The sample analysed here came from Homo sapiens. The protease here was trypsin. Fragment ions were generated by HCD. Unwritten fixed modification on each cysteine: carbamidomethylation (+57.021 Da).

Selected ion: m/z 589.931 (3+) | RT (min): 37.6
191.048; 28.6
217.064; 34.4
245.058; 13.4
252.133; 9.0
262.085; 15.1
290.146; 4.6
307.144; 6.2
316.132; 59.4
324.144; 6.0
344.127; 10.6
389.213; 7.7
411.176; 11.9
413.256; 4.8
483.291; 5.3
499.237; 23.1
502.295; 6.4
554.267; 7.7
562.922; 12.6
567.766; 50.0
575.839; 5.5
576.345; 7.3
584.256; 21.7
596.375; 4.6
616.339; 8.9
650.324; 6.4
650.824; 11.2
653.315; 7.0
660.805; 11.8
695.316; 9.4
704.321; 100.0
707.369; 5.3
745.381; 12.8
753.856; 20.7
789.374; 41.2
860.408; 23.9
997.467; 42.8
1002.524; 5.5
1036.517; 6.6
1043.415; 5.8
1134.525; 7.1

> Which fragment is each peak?
290.15 (y2 +DR); 389.21 (y3 +V); 502.30 (y4 +L); 616.34 (y5 +N); 745.38 (y6 +E); 860.41 (y7 +D); 997.47 (y8 +H); 499.24 (y8++); 1134.53 (y9 +H); 567.77 (y9++); 660.81 (y10++ +W); 704.32 (y11++ +S); 753.86 (y12++ +V); 789.37 (y13++ +A); 191.05 (b1 +(carb)-M(ox)); 262.09 (b2 +A); 695.32 (y11-H2O++); 584.26 (precursor-NH3+++); 324.14 (WH internal); 411.18 (SWH internal)

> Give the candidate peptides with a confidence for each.
(carb)-M(ox)AVSWHHDENLVDR, 99%